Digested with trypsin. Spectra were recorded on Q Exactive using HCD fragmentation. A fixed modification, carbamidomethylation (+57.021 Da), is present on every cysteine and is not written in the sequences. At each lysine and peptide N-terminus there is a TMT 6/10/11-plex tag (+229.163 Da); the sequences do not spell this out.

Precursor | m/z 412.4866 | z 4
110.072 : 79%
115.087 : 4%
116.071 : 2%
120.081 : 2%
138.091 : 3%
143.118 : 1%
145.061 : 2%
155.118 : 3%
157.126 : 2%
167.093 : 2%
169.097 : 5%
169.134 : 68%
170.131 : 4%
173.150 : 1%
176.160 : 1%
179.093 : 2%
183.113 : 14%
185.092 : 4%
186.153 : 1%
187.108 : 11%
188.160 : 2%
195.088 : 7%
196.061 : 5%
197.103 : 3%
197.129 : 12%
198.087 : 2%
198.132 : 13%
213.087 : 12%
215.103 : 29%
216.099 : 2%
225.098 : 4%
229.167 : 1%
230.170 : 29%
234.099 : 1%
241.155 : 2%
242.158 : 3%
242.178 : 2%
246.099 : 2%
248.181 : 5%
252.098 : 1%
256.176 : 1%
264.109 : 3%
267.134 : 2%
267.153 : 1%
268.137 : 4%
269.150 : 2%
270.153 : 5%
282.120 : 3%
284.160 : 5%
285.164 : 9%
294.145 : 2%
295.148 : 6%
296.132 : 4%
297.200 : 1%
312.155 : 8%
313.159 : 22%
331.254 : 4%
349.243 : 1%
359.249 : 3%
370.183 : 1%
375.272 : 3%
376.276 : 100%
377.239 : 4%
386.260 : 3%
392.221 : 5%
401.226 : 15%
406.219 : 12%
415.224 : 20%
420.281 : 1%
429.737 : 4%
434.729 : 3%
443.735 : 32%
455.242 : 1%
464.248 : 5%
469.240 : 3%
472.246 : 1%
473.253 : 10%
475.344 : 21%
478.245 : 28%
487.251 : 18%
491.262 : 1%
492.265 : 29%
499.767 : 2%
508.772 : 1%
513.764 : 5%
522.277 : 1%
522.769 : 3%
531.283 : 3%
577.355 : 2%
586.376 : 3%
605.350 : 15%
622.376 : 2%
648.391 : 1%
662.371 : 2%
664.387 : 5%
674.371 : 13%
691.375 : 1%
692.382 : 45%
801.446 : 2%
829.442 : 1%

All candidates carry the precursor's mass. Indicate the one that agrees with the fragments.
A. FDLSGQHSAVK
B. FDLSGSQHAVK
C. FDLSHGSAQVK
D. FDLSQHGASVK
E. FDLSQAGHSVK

C; FDLSHGSAQVK. Matched b and y ion counts: 6 for A, 6 for B, 11 for C, 6 for D and 6 for E.

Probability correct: 99%
Identified fragments: 110.072 -> immonium H; 120.081 -> immonium F; 145.061 -> GS internal; 167.093 -> HG-CO internal; 195.088 -> HG internal; 197.103 -> SH-CO internal; 198.087 -> GSA-H2O internal; 216.099 -> GSA internal; 225.098 -> SH internal; 230.170 -> whole tag; 264.109 -> SHG-H2O internal; 282.120 -> SHG internal; 349.243 -> a1+; 359.249 -> y1-NH3+; 376.276 -> y1+; 377.239 -> b1+; 406.219 -> b5-H2O++; 415.224 -> b5++; 434.729 -> b6-H2O++; 443.735 -> b6++; 475.344 -> y2+; 478.245 -> b7-H2O++; 487.251 -> b7++; 492.265 -> b2+; 513.764 -> b8-H2O++; 522.769 -> b8++; 577.355 -> a3+; 586.376 -> y3-NH3+; 605.350 -> b3+; 664.387 -> a4+; 674.371 -> b4-H2O+; 692.382 -> b4+; 801.446 -> a5+; 829.442 -> b5+